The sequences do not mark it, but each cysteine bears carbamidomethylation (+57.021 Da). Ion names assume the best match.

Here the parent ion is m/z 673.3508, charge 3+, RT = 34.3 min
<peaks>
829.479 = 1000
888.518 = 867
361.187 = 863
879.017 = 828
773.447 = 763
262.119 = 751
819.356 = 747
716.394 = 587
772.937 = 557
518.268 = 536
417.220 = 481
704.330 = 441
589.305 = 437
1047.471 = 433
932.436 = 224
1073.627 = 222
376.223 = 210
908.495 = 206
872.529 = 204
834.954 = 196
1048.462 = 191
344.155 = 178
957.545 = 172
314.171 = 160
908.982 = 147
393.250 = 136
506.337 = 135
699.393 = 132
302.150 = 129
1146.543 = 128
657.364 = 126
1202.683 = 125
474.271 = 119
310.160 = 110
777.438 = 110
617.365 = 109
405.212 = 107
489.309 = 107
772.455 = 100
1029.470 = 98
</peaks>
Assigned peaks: 314.171: VVD internal, 344.155: y7-NH3++, 376.223: b3, 405.212: YLQ internal, 417.220: y4, 489.309: b4, 518.268: y5, 589.305: y6, 617.365: b5, 657.364: b6-NH3, 704.330: y7, 773.447: b7, 819.356: y8, 872.529: b8, 932.436: y9, 1029.470: y10-H2O, 1047.471: y10, 1146.543: y11
Sequences that fit:
* LVYLQGVVVDIDDATGQGR, 90%
PTMs: none | Formula: C88H144N24O30 | Monoisotopic mass: 2017.0480 Da | Cleavages seen: 12 of 18 | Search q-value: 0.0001 | Protein: Metallophosphoesterase (MXAN_2977, Q1D837) | Location: 232-250 | Neutral mass: 2017.031 Da
Apparently also in the isolation window: NFVLLTQEGKPGLDIFVK, 3+, precursor 673.38. Ions: 262.119: b2, 361.187: b3, 393.250: y3, 474.271: b4, 506.337: y4, 888.518: y8, 1202.683: y11

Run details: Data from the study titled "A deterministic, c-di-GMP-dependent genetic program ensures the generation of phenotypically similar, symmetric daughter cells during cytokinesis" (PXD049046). In terms of species, the sample is from Myxococcus xanthus. Sample conditions: material: cells; treatment: biotin 100 µM and cephalexin 35 µg/ml; time: 4 h; medium: 1% CTT liquid medium; extract: streptavidin enrichment of biotinylated proteins, on-bead tryptic digest. Digested with trypsin. Tandem mass spectra were obtained on Orbitrap Exploris 480 by means of HCD fragmentation.